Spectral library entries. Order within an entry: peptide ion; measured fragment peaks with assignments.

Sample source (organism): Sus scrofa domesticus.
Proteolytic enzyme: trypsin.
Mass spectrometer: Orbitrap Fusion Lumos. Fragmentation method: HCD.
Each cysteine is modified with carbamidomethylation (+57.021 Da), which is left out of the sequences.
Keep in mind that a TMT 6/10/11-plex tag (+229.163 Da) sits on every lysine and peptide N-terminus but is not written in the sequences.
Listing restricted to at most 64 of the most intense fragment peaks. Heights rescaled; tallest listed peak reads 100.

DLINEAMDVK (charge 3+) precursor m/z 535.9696
110.071 = 21, 120.081 = 7, 136.076 = 6, 158.092 = 4, 175.119 = 17, 181.592 = 3, 185.165 = 3, 217.133 = 27,
226.082 = 2, 230.170 = 27 cleaved tag, 233.165 = 11, 245.128 = 17, 257.161 = 8, 261.159 = 17, 274.187 = 3, 299.062 = 4,
335.679 = 3, 343.254 = 5, 344.685 = 5, 345.197 = 8 b1, 358.212 = 7, 358.682 = 11, 365.239 = 5, 370.245 = 5,
374.244 = 4, 376.276 = 23 y1, 387.271 = 5, 393.234 = 10, 408.228 = 7, 430.287 = 5 a2, 436.276 = 3, 458.281 = 20 b2,
464.271 = 11, 466.745 = 7, 469.251 = 3, 475.344 = 14 y2, 480.742 = 5, 481.297 = 4, 505.281 = 3, 505.319 = 4,
507.313 = 7, 517.313 = 3, 534.339 = 24, 539.375 = 3, 543.334 = 8, 543.370 = 3 a3, 571.365 = 15 b3, 578.295 = 5,
579.298 = 100, 590.371 = 14 y3, 647.423 = 34, 656.418 = 8, 685.408 = 20 b4, 688.361 = 13, 698.347 = 4, 716.356 = 20,
721.411 = 6 y4, 786.455 = 4 a5, 794.491 = 34, 800.471 = 3, 814.450 = 12 b5, 883.508 = 4, 885.486 = 4 b6, 891.543 = 21
Confidence: 99%